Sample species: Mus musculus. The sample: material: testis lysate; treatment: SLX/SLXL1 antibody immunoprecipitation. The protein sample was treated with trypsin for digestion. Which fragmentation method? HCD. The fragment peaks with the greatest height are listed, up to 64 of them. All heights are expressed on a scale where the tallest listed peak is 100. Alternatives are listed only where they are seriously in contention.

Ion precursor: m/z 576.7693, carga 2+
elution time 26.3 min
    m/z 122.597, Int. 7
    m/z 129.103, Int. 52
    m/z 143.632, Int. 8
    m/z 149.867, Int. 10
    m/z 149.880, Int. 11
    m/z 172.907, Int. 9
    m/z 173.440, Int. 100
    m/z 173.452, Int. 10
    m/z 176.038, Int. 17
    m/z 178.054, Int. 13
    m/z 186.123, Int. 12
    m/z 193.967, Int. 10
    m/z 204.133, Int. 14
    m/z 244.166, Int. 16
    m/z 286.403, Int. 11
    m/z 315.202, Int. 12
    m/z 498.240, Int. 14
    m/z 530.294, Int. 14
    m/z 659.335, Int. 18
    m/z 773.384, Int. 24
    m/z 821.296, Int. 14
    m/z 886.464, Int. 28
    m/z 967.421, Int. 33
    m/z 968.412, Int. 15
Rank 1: GKGGSMHMYGK, high
Formula: C48H77N15O14S2 | Calculated monoisotopic mass: 1151.5216 Da | Precursor mass error: +2.1 ppm | Explained intensity: 26% | Backbone bonds with an ion: 3 of 10 | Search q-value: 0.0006
Peak annotations:
mz,ion
129.103,y1-18
967.421,y9
498.240,y4
204.133,y2
186.123,b2